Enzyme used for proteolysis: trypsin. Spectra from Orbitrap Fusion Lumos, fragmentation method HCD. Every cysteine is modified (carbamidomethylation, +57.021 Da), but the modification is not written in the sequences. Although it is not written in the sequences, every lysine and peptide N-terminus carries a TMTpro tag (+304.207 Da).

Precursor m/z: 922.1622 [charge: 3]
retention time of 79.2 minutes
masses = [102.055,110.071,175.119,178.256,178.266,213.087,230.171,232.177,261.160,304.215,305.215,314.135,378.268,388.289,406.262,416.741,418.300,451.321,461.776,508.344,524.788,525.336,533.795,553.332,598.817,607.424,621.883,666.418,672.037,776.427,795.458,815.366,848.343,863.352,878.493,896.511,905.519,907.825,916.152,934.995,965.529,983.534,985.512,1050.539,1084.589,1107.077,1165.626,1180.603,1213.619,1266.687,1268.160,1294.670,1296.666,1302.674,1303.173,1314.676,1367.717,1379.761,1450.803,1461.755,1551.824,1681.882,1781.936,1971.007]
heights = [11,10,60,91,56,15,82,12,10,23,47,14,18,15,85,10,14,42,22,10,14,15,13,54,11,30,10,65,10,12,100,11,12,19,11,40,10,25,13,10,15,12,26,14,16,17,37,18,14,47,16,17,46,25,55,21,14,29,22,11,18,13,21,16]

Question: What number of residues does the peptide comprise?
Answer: Its length is 18 residues.

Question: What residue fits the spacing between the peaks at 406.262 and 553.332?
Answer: The separation is 147.070, consistent with phenylalanine (F) at residue mass 147.068.

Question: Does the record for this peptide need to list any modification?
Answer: No.

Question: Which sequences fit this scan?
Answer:
#1 TFLETSTETALTNEWEKR (prob. 99%)

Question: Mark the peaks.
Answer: b(4) 795.458, b(1) 406.262, b(3) 666.418, y(1) 175.119, b(2) 553.332, cleaved tag 305.215, y(7) 1266.687, b(9)-H2O 1296.666, b(5) 896.511, y(6) 1165.626, y(2) 607.424, y(8) 1379.761, y(14)++ 985.512, y(2)++ 304.215, y(4)++ 461.776, y(9) 1450.803, y(12) 1781.936, b(9) 1314.676, y(10) 1551.824, a(1) 378.268, b(7) 1084.589, b(6)-H2O 965.529, a(2) 525.336, b(8) 1213.619, b(10)-H2O 1367.717, precursor-H2O+++ 916.152, b(6) 983.534, y(10)++ 776.427, imm(E) 102.055, b(5)-H2O 878.493, y(13)++ 934.995, int. FL 261.160, y(4)-NH3 905.519